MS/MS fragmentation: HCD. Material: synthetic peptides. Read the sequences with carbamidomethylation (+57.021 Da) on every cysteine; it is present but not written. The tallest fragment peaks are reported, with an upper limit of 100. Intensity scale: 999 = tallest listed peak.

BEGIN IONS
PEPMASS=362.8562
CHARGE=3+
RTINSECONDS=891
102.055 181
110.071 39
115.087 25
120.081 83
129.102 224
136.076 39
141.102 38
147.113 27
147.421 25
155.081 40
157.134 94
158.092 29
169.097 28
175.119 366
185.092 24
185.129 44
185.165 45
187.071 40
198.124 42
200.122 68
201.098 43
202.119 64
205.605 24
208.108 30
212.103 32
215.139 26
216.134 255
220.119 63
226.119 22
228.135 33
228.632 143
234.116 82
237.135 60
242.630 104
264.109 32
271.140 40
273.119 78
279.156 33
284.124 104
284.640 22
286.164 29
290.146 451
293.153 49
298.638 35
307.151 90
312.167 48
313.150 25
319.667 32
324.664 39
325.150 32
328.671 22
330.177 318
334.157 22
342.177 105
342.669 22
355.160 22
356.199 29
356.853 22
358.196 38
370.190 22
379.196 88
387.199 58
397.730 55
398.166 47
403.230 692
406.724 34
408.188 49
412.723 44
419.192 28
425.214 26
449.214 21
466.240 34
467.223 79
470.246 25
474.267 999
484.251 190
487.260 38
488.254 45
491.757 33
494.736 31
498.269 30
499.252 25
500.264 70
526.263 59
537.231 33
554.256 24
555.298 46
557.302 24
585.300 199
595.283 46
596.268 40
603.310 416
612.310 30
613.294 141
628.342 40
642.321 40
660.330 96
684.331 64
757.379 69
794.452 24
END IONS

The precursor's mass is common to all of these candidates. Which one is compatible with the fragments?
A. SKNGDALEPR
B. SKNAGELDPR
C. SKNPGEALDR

Candidate C: SKNPGEALDR. The b and y ion matches total 7 for A, 7 for B and 18 for C.

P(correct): 99%
Matched peaks:
175.119  y1
290.146  y2
403.230  y3
202.119  y3++
474.267  y4
603.310  y5
660.330  y6
757.379  y7
379.196  y7++
500.264  y9++
216.134  b2
330.177  b3
484.251  b5
242.630  b5++
613.294  b6
307.151  b6++
684.331  b7
342.669  b7++
158.092  y1-NH3
273.119  y2-NH3
228.632  y4-H2O++
585.300  y5-H2O
293.153  y5-H2O++
642.321  y6-H2O
370.190  y7-H2O++
198.124  b2-H2O
312.167  b3-H2O
313.150  b3-NH3
205.605  b4-NH3++
466.240  b5-H2O
467.223  b5-NH3
234.116  b5-NH3++
595.283  b6-H2O
596.268  b6-NH3
298.638  b6-NH3++
334.157  b7-NH3++
356.853  p-H2O+++
155.081  internal-PG
157.134  internal-AL-CO
185.129  internal-AL
187.071  internal-GE
212.103  internal-NP
284.124  internal-PGE
355.160  internal-PGEA
398.166  internal-NPGE
102.055  immonium E